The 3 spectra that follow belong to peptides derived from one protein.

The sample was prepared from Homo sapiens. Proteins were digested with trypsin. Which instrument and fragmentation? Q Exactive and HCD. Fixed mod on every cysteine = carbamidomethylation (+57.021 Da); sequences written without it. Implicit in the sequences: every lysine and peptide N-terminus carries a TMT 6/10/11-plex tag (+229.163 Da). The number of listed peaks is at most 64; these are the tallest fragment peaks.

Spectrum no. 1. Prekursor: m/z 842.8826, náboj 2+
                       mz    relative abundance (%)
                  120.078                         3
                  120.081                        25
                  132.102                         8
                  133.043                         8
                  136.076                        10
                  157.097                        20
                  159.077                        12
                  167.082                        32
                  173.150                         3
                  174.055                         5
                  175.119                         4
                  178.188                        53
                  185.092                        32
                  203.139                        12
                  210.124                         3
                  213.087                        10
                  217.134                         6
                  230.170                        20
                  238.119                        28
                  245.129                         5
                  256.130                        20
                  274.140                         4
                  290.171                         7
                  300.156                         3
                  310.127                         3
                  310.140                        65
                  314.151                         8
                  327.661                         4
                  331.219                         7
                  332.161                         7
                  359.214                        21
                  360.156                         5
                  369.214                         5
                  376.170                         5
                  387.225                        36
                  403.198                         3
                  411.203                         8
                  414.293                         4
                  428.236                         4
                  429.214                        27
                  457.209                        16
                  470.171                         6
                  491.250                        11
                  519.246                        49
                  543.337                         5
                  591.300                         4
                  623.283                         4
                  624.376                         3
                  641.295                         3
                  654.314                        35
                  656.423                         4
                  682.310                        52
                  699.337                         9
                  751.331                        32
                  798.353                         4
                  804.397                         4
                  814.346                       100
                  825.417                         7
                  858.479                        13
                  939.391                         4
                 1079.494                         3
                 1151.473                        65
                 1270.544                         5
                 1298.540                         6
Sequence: ECYCPPDFPSAL
Confidence: near certain, 99%
Next best: none
Marked peaks:
132.102	y1
203.139	y2
290.171	y3
387.225	y4
359.214	b1
519.246	b2
682.310	b3
939.391	b5
1151.473	b7
1298.540	b8
369.214	y4-H2O
825.417	y8-H2O
331.219	a1
491.250	a2
654.314	a3
1270.544	a8
238.119	PSA-H2O internal
256.130	PSA internal
310.140	PPD internal
314.151	FPS-H2O internal
332.161	FPS internal
360.156	PDF internal
403.198	FPSA internal
457.209	PPDF internal
470.171	CPPD internal
641.295	PPDFPS internal
120.081	Imm-F
133.043	Imm-C(cam)
136.076	Imm-Y
230.170	tag ion

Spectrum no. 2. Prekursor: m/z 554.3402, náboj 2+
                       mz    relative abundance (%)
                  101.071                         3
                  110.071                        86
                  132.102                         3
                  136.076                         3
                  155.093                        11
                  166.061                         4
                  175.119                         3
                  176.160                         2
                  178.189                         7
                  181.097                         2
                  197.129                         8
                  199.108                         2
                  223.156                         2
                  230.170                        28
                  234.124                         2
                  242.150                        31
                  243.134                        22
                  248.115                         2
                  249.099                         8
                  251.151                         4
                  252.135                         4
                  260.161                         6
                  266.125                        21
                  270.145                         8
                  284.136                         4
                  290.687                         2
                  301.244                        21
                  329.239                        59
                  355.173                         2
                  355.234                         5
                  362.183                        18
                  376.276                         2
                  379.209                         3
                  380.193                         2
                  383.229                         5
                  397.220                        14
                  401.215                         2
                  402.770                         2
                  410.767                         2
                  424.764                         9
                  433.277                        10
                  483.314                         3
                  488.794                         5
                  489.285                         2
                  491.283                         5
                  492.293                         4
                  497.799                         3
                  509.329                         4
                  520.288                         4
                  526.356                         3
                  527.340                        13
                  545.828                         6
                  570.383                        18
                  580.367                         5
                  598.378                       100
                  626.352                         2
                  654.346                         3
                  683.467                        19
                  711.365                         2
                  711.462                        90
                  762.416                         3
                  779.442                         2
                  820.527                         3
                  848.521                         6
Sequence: VPTAIHQL
Confidence: near certain, 99%
Next best: none
Marked peaks:
132.102	y1
260.161	y2
397.220	y3
779.442	y7
329.239	b1
527.340	b3
598.378	b4
711.462	b5
848.521	b6
424.764	b6²⁺
488.794	b7²⁺
242.150	y2-H2O
243.134	y2-NH3
379.209	y3-H2O
380.193	y3-NH3
492.293	y4-H2O
762.416	y7-NH3
509.329	b3-H2O
580.367	b4-H2O
301.244	a1
570.383	a4
683.467	a5
820.527	a6
545.828	parent-NH3²⁺
181.097	PT-H2O internal
199.108	PT internal
223.156	IH-CO internal
251.151	IH internal
252.135	PTA-H2O internal
266.125	HQ internal
270.145	PTA internal
383.229	PTAI internal
520.288	PTAIH internal
101.071	Imm-Q
110.071	Imm-H
230.170	tag ion

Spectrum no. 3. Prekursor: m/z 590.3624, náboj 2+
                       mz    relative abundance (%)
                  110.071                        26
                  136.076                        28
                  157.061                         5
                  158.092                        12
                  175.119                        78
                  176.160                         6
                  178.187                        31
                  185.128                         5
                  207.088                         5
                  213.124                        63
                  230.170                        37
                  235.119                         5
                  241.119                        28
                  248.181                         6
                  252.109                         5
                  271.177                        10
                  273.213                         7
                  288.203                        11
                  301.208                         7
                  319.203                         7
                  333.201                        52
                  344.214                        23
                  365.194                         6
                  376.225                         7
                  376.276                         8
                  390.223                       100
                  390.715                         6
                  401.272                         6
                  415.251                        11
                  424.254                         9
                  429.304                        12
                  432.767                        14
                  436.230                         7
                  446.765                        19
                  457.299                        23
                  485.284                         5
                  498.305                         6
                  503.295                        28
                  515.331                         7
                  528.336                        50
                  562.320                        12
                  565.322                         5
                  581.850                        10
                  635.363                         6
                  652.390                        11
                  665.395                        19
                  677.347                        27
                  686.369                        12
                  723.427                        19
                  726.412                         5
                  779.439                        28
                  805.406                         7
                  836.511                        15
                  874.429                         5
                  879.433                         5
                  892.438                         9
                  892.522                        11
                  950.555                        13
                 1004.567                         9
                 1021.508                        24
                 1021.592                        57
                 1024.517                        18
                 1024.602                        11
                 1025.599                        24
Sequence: NLAHNILR
Confidence: near certain, 99%
Next best: none
Marked peaks:
175.119	y1
288.203	y2
515.331	y4
652.390	y5
723.427	y6
836.511	y7
344.214	b1
457.299	b2
528.336	b3
665.395	b4
333.201	b4²⁺
779.439	b5
390.223	b5²⁺
892.522	b6
446.765	b6²⁺
158.092	y1-NH3
271.177	y2-NH3
498.305	y4-NH3
635.363	y5-NH3
429.304	a2
581.850	parent-NH3²⁺
185.128	LA internal
252.109	HN internal
365.194	HNI internal
436.230	LAHN internal
110.071	Imm-H
230.170	tag ion

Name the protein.
Prolargin (PRELP, P51888).

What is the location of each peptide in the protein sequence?
ECYCPPDFPSAL (76-87), NLAHNILR (227-234), VPTAIHQL (240-247).

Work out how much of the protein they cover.
7%, that is 28 of 382 residues.